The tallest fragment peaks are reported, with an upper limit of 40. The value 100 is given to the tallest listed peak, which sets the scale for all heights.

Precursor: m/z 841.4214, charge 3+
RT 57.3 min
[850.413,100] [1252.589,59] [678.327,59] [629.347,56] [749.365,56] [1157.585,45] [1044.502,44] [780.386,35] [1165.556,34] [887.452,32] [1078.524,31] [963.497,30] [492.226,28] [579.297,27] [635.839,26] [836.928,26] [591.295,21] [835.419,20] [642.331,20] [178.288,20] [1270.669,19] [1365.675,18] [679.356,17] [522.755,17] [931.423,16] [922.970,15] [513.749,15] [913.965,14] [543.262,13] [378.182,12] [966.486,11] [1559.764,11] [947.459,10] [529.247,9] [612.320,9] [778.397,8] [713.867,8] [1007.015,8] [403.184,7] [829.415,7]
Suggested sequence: NLC(cam)KIPC(cam)SALLSSDITASVNC(cam)AK
Confidence: 0.75
Also possible: n/a
Identified fragments:
[850.413,100](y8+) [1252.589,59](y12+) [678.327,59](y6+) [629.347,56](b5+) [749.365,56](y7+) [1157.585,45](b10+) [1044.502,44](b9+) [780.386,35](b14++) [1165.556,34](y11+) [887.452,32](b16++) [1078.524,31](y10+) [963.497,30](y9+) [492.226,28](y4+) [579.297,27](b10++) [635.839,26](b11++) [836.928,26](b15++) [591.295,21](y5+) [835.419,20](precursor-H2O+++) [642.331,20](int PC(cam)SALL) [178.288,20](?) [1270.669,19](b11+) [1365.675,18](y13+) [679.356,17](b12++) [522.755,17](b9++) [931.423,16](?) [922.970,15](b17++) [513.749,15](b9-H2O++) [913.965,14](b17-H2O++) [543.262,13](?) [378.182,12](y3+) [966.486,11](b18++) [1559.764,11](b14+) [947.459,10](y18++) [529.247,9](int PC(cam)SAL) [612.320,9](b5-NH3+) [778.397,8](?) [713.867,8](b13-H2O++) [1007.015,8](b19-H2O++) [403.184,7](int LSSD) [829.415,7](?)

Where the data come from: The sample under study is from Escherichia coli. The sample was digested using trypsin. Tandem mass spectra were obtained on Orbitrap Fusion Lumos by means of HCD fragmentation.